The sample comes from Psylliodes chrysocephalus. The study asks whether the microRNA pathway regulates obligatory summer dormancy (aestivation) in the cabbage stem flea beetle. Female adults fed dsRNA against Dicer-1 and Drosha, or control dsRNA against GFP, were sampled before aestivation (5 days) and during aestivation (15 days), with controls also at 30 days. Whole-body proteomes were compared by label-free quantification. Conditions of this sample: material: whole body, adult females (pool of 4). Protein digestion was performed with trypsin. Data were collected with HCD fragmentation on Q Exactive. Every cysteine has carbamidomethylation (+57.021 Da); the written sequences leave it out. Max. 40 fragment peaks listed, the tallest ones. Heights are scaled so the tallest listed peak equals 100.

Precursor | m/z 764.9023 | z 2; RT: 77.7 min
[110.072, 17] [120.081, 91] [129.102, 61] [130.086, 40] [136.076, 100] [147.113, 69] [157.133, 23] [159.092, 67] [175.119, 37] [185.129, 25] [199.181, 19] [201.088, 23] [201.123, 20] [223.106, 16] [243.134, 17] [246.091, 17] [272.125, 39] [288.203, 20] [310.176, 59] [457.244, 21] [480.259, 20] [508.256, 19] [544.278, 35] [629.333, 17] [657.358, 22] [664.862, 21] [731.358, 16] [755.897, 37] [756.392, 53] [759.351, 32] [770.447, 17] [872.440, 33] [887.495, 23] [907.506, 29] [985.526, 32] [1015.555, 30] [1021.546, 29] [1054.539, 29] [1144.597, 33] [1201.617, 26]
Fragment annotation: 136.076: imm Y, 120.081: imm F, 147.113: y1, 159.092: imm W, 129.102: y1-18, 310.176: y2, 756.392: precursor-17^2+, 130.086: y1-17, 755.897: precursor-18^2+, 544.278: y4, 872.440: b7, 985.526: b8, 759.351: b6, 1054.539: b9-18, 1021.546: y8, 907.506: y7, 1201.617: b10-18, 657.358: y5, 457.244: y3, 480.259: a4, 201.123: LS internal, 508.256: b4, 110.072: imm H, 770.447: y6, 731.358: a6
Peptide call: (-17.03)-QPLWNHLLSFYK (0.99)
Molecular formula: C76H105N17O17
Calculated monoisotopic mass: 1527.7874 Da
Share of listed intensity explained: 73%
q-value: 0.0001
Source protein: DNA helicase (PSYICH_LOCUS12011, A0A9P0D4X0)
Residues: 859-870
Organism: Psylliodes chrysocephalus
Stretches of unproven order: Q1-W4